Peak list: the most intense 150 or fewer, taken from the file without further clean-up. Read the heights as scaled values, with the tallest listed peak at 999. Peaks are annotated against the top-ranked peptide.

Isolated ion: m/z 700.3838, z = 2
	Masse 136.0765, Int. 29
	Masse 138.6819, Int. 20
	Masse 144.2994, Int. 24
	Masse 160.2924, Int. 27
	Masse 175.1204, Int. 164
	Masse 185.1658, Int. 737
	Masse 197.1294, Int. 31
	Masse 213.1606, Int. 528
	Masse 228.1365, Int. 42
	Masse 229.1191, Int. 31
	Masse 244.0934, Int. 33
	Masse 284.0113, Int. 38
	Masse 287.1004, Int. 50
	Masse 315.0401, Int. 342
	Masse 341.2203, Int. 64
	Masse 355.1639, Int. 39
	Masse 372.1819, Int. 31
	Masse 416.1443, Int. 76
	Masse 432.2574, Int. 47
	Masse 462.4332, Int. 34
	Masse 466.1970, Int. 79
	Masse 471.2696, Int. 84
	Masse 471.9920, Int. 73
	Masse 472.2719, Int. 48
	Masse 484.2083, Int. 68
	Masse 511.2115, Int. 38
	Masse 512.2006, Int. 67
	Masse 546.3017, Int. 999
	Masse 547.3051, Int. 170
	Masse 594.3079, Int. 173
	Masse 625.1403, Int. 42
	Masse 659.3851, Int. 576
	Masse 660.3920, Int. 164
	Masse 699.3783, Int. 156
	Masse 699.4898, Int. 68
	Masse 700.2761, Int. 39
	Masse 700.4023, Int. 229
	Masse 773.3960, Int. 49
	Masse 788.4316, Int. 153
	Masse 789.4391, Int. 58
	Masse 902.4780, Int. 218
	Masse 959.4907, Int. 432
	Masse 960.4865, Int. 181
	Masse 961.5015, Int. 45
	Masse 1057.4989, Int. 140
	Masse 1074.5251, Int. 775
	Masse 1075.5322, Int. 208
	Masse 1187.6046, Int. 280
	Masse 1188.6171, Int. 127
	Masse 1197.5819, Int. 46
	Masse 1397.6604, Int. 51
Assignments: 175.1204 is y1 | 432.2574 is y4 | 546.3017 is y6 | 659.3851 is y7 | 788.4316 is y8 | 902.4780 is y9 | 959.4907 is y10 | 1074.5251 is y11 | 1187.6046 is y12 | 594.3079 is y12^2+ | 213.1606 is b2 | 471.2696 is y5-H2O | 1057.4989 is y11-NH3 | 185.1658 is a2 | 228.1365 is internal-IGG | 229.1191 is internal-LN[+0.9840] | 244.0934 is internal-NE | 287.1004 is internal-N[+0.9840]GN | 416.1443 is internal-N[+0.9840]GNE | 472.2719 is y5-H2O iso1 | 547.3051 is y6 iso1 | 660.3920 is y7 iso1 | 789.4391 is y8 iso1 | 960.4865 is y10 iso1 | 1075.5322 is y11 iso1 | 1188.6171 is y12 iso1
Likeliest peptide: LVLN[+0.9840]GNEIGGGSIR
Confidence: 99%
Other possibilities: none close
Mods: deamidation on N4
Precursor mass error: +4.5 ppm
Matched intensity: 79%
Cleavages seen: 9 of 13
From protein: Aspartate--tRNA ligase, mitochondrial (DARS2, Q6PI48)
Residues: 529-542
Precursor neutral mass: 1398.753 Da

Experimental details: Sample organism: Homo sapiens. Precursors were fragmented using HCD.